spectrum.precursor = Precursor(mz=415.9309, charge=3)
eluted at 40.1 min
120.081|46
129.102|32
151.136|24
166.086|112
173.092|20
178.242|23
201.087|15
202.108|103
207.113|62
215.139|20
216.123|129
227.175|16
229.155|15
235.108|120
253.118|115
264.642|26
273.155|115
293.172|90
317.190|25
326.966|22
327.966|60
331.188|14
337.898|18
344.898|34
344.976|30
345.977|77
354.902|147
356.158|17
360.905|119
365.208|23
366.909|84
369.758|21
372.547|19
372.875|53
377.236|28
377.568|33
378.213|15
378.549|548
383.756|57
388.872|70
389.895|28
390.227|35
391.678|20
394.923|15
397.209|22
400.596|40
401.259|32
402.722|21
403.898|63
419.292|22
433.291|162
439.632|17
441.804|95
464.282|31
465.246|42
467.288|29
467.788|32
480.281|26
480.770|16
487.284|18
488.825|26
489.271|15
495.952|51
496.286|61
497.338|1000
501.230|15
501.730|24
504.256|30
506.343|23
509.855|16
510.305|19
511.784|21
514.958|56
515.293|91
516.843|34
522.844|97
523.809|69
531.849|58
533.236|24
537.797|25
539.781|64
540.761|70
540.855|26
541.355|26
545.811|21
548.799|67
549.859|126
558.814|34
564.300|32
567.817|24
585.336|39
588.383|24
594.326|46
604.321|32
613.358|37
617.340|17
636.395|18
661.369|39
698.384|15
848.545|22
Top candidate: RRINLLVKSF, near certain, 99%
Chemical formula: C57H100N18O13
Monoisotopic mass: 1244.7717 Da
Intensity explained: 32%
Cleavages seen: 5 of 9
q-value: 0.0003
Protein match: THO complex subunit 7 (THOC7, Q6I9Y2)
Residues: 25-34
Taxon: Homo sapiens
Measured neutral mass: 1244.771 Da
Fragment annotation: 497.338 -> b8++ | 433.291 -> b7++ | 235.108 -> y2-H2O | 253.118 -> y2 | 166.086 -> y1 | 531.849 -> b9-H2O++ | 383.756 -> b6++ | 120.081 -> Imm-F | 467.788 -> y8++ 13C | 467.288 -> y8++ | 488.825 -> b8-NH3++ | 480.281 -> y4 | 541.355 -> b9++ 13C | 540.855 -> b9++ | 848.545 -> b7-NH3 | 636.395 -> b5-NH3

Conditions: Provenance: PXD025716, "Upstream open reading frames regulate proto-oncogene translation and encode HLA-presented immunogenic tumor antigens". Material from Homo sapiens was analysed. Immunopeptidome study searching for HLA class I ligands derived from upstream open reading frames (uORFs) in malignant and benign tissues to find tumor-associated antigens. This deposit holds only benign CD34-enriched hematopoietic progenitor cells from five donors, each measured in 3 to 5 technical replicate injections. A protease was not used on the sample before the peptides were measured. Fragmented by CID.